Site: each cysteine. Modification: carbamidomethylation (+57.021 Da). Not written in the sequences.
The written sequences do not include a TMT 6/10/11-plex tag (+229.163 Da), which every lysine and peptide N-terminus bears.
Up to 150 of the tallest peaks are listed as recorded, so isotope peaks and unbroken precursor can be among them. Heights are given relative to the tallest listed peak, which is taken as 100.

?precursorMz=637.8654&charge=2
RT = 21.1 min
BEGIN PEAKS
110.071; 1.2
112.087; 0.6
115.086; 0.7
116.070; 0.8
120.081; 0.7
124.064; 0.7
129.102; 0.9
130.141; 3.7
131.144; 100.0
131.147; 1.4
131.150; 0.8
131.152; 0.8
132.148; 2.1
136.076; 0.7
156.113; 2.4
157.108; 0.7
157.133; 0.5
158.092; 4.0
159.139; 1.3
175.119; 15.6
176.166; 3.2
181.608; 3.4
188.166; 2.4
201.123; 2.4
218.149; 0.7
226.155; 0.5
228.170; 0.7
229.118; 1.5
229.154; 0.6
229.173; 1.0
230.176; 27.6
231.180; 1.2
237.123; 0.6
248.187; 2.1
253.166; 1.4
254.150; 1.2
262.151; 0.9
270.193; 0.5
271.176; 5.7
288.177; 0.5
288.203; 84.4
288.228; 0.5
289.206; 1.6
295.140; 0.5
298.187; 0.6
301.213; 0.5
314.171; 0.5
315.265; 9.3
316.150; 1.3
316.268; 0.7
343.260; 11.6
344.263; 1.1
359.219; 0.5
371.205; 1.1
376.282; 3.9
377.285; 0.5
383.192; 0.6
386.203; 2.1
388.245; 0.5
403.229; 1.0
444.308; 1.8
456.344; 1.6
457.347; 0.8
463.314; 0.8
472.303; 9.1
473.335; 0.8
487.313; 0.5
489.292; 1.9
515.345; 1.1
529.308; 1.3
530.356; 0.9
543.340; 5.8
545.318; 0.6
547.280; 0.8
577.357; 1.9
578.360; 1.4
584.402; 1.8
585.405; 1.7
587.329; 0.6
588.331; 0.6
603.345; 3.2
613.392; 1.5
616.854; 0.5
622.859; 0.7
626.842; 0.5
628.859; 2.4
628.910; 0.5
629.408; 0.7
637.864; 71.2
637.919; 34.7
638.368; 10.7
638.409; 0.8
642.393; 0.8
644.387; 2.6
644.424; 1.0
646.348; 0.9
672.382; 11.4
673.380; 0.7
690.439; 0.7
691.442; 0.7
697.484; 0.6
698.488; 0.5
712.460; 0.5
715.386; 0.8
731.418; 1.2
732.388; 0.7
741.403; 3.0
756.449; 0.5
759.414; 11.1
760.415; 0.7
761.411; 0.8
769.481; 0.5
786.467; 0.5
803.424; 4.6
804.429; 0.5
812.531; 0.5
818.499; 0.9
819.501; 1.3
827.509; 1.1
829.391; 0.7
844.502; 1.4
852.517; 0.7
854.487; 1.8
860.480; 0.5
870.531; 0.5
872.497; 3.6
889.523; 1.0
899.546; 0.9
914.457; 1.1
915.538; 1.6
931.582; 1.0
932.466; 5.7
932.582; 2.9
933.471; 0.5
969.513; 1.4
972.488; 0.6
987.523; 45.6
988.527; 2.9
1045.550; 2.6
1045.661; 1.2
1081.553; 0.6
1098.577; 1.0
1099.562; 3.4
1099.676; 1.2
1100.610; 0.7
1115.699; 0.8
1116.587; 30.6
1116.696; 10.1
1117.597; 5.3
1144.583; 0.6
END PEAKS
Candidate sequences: {"IEAESLDLR": "confident"}
Calculated monoisotopic mass: 1273.7081 Da | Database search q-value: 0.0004 | Organism: Escherichia coli | Observed mass: 1273.716 Da
Identified fragments: 131.144 -> reporter | 288.203 -> y_2 | 637.864 -> precursor++ | 987.523 -> b_7 | 175.119 -> y_1 | 343.260 -> b_1 | 672.382 -> b_4 | 759.414 -> b_5 | 638.368 -> precursor++ M+1 | 315.265 -> a_1 | 472.303 -> b_2 | 543.340 -> b_3 | 932.466 -> y_8 | 271.176 -> y_2-NH3 | 803.424 -> y_7 | 158.092 -> y_1-NH3 | 130.141 -> reporter | 872.497 -> b_6 | 603.345 -> y_5 | 741.403 -> b_5-H2O | 988.527 -> b_7 M+1 | 644.387 -> a_4 | 628.859 -> precursor-H2O++ | 201.123 -> int SL | 386.203 -> y_3-NH3 | 444.308 -> a_2 | 854.487 -> b_6-H2O | 289.206 -> y_2 M+1 | 229.118 -> int LD | 131.147 -> reporter | 844.502 -> a_6 | 969.513 -> b_7-H2O | 316.150 -> int SLD | 731.418 -> a_5 | 515.345 -> a_3 | 344.263 -> b_1 M+1 | 914.457 -> y_8-H2O | 403.229 -> y_3 | 131.150 -> reporter | 131.152 -> reporter | 760.415 -> b_5 M+1 | 1100.610 -> b_8 | 673.380 -> b_4 M+1 | 157.108 -> y_1-H2O | 316.268 -> a_1 M+1 | 732.388 -> y_6 | 112.087 -> Imm-R-NH3 | 270.193 -> y_2-H2O | 933.471 -> y_8 M+1 | 804.429 -> y_7 M+1

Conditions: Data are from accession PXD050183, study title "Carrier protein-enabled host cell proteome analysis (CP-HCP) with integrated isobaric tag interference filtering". Origin (species): Escherichia coli. Sample conditions: strain: DH5-alpha; material: cell lysate digest; medium: LB broth. Protease used: trypsin. Peptides were fragmented with HCD and the spectra were recorded on Orbitrap Fusion.